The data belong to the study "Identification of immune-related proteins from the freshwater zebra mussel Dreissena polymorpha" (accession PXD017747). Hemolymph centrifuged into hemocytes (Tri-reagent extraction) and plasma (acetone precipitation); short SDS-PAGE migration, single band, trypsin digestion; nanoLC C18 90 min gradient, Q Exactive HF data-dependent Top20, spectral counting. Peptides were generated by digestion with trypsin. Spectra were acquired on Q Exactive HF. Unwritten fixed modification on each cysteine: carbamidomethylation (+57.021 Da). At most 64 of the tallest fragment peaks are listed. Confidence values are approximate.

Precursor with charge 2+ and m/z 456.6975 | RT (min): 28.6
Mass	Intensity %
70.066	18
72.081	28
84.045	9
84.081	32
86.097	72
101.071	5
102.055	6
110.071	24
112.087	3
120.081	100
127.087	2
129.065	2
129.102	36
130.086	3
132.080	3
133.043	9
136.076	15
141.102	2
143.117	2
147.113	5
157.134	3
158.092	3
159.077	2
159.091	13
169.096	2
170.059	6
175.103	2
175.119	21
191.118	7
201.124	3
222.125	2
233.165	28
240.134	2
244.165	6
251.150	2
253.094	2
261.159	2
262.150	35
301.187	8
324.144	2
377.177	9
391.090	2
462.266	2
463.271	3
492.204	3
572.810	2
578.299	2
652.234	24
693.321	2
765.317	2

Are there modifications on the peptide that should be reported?
Negative.

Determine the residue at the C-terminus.
Arginine [R].

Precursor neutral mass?
911.380 Da, obtained as 2 × (m/z − 1.00728).

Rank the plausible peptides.
FLCDDSR, 0.99

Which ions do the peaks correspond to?
immonium L/I at 86.097, immonium R-NH3 at 112.087, immonium F at 120.081, immonium C(cam) at 133.043, y1-NH3 at 158.092, y1 at 175.119, a2 at 233.165, b2 at 261.159, y2 at 262.150, y3 at 377.177, CDD internal at 391.090, y4 at 492.204, y5 at 652.234, y6 at 765.317

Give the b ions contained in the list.
b2.

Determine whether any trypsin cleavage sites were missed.
Zero.

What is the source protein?
Echinoderm microtubule-associated protein-like 2 (DPMN_101980, A0A9D4LKE9), residues 801 to 807; the same sequence is also encoded elsewhere (other genes: 2).